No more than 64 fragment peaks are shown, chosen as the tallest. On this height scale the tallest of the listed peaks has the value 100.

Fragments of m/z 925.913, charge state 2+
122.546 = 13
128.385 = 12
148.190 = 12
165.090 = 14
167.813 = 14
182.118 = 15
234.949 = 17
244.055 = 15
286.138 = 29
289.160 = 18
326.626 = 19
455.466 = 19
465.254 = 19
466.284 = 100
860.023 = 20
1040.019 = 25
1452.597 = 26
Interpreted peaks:
- b(3), 286.14
- y(2), 289.16
- y(13), 1452.60
Call: VDALGDSQDNTM(ox)GLENR
Confidence in the match: 60%

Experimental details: The sample is from Arabidopsis thaliana. The sample: strain: Col-0; extract: anti-YFP co-immunoprecipitate. The protease here was trypsin. The spectra were recorded on Q Exactive. The software merged each recognised isotope cluster into one peak at charge 1.